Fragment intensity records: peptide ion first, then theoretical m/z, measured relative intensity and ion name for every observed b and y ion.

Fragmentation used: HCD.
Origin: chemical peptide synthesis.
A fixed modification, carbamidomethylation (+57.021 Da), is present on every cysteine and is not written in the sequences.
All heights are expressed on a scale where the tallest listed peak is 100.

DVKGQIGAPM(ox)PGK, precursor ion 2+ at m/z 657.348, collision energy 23
147.113 4 y1
204.134 1 y2
215.103 3 b2
301.187 49 y3
343.198 10 b3
400.219 9 b4
448.222 1 y4
528.278 22 b5
545.275 40 y5
550.300 100 y11^2+
599.834 76 y12^2+
616.312 12 y6
641.362 43 b6
673.334 70 y7
698.383 7 b7
769.420 24 b8
786.418 27 y8
914.476 8 y9
971.498 64 y10
1013.508 26 b10
1099.593 6 y11
1167.583 4 b12

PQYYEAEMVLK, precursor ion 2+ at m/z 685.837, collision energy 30
147.113 27 y1
226.119 100 b2
260.197 25 y2
359.265 7 y3
389.182 23 b3
490.306 12 y4
552.245 6 b4
619.348 7 y5
681.288 5 b5
690.385 17 y6
752.325 6 b6
819.428 23 y7
881.368 15 b7
982.491 47 y8
1012.408 12 b8
1111.476 8 b9
1145.555 88 y9
1273.613 13 y10

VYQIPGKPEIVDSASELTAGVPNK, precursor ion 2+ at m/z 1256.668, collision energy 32
147.113 2 y1
261.156 8 y2
263.139 16 b2
358.208 93 y3
391.198 100 b3
457.277 4 y4
504.282 15 b4
514.298 10 y5
585.336 7 y6
601.334 2 b5
658.356 2 b6
686.383 7 y7
786.451 2 b7
799.467 3 y8
857.438 2 b16^2+
863.947 2 y17^2+
913.980 1 b17^2+
927.994 3 y18^2+
928.510 4 y9
964.504 1 b18^2+
1005.031 40 y20^2+
1015.542 4 y10
1028.533 2 b20^2+
1061.573 6 y21^2+
1086.579 2 y11
1125.630 3 b10
1173.611 10 y12
1224.699 2 b11
1288.638 6 y13
1339.726 4 b12
1387.706 5 y14
1497.795 2 b14
1500.790 2 y15
1713.869 2 b16
1726.886 24 y17
1912.002 2 y19

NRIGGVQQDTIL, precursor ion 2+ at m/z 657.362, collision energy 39
132.102 16 y1
245.186 19 y2
271.151 30 b2
299.177 5 b6^2+
363.206 10 b7^2+
384.235 13 b3
427.236 4 b8^2+
441.257 15 b4
484.749 2 b9^2+
498.278 32 b5
535.273 3 b10^2+
597.347 100 b6
725.405 80 b7
853.464 19 b8
968.491 91 b9
1069.538 24 b10

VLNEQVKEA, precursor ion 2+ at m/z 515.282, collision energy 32
213.160 49 b2
219.098 4 y2
327.203 11 b3
347.193 49 y3
409.206 2 y7^2+
446.261 20 y4
456.245 6 b4
465.748 4 y8^2+
470.759 1 b8^2+
574.320 16 y5
584.304 13 b5
683.372 4 b6
703.362 20 y6
817.405 100 y7
930.489 32 y8

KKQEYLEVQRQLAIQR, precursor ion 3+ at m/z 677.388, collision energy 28
129.102 4 b2^2+
175.119 2 y1
257.197 2 b2
556.338 2 y9^2+
620.860 1 y10^2+
677.402 100 y11^2+
758.933 3 y12^2+
823.455 5 y13^2+
887.484 17 y14^2+
951.531 5 y15^2+

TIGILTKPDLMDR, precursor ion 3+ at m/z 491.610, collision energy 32
175.119 19 y1
215.139 31 b2
272.160 11 b3
373.679 6 y6^2+
385.245 11 b4
421.186 3 y3
437.726 15 y7^2+
488.250 7 y8^2+
534.270 20 y4
544.792 18 y9^2+
601.334 4 y10^2+
629.845 45 y11^2+
649.297 5 y5
686.387 2 y12^2+
746.350 100 y6
874.445 15 y7
975.493 20 y8
1088.577 7 y9

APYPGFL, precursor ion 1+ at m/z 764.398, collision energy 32
169.097 14 b2
279.170 19 y2
332.160 9 b3
336.192 7 y3
429.213 4 b4
433.245 100 y4
486.235 2 b5
596.308 12 y5
633.303 5 b6
693.361 2 y6

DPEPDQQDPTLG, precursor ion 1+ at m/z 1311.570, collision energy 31
189.123 2 y2
213.087 42 b2
290.171 4 y3
342.130 48 b3
387.224 61 y4
439.182 22 b4
502.251 13 y5
554.209 22 b5
630.309 7 y6
682.268 54 b6
758.368 5 y7
810.326 81 b7
925.353 100 b8
970.448 61 y9
1022.406 5 b9
1123.454 12 b10
1196.543 4 y11
1236.538 15 b11

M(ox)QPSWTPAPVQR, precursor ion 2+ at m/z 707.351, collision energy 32
175.119 9 y1
276.101 31 b2
303.178 2 y2
334.198 2 y6^2+
373.154 4 b3
460.186 2 b4
499.299 12 y4
521.277 5 y9^2+
569.804 7 y10^2+
570.336 4 y5
667.389 77 y6
747.313 1 b6
768.436 32 y7
954.516 15 y8
1041.548 14 y9
1138.600 100 y10

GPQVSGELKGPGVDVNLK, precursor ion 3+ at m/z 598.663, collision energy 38
147.113 35 y1
155.081 58 b2
260.197 25 y2
283.140 45 b3
374.240 37 y3
382.208 10 b4
421.243 12 y8^2+
469.241 4 b5
473.308 37 y4
513.801 20 y10^2+
554.293 19 b12^2+
570.343 7 y11^2+
588.335 25 y5
663.375 6 y13^2+
687.404 6 y6
706.891 16 y14^2+
744.425 20 y7
756.425 7 y15^2+
820.454 1 y16^2+
824.439 6 b17^2+
841.478 46 y8
898.499 100 y9
1026.594 26 y10
1139.678 6 y11
1325.742 1 y13

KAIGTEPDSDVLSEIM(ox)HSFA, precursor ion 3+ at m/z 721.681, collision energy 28
200.139 3 b2
237.123 13 y2
313.223 10 b3
361.171 4 y6^2+
370.245 2 b4
406.711 3 b8^2+
450.227 2 b9^2+
461.214 22 y4
469.208 10 y8^2+
471.293 13 b5
507.741 42 b10^2+
525.750 13 y9^2+
557.275 30 b11^2+
600.335 42 b6
608.250 22 y5
613.817 13 b12^2+
657.333 12 b13^2+
721.334 43 y6
782.353 3 y14^2+
812.415 11 b8
850.376 22 y7
899.447 7 b9
920.443 7 b17^2+
937.408 77 y8
963.959 25 b18^2+
1014.474 100 b10
1037.494 6 b19^2+
1050.492 31 y9
1113.542 81 b11
1149.561 3 y10
1226.626 12 b12

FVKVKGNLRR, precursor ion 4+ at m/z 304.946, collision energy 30
175.119 19 y1
308.188 19 y5^2+
324.214 13 y8^3+
357.237 10 y9^3+
372.235 45 y6^2+
421.770 100 y7^2+
485.817 35 y8^2+
615.369 6 y5
743.464 1 y6

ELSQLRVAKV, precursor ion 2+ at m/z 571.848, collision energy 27
118.086 17 y1
243.134 50 b2
246.181 58 y2
317.218 25 y3
450.785 67 y8^2+
507.327 42 y9^2+
513.309 75 b9^2+
685.472 25 y6
727.410 8 b6
813.531 25 y7
826.478 25 b7
897.515 83 b8
900.562 100 y8
1025.610 8 b9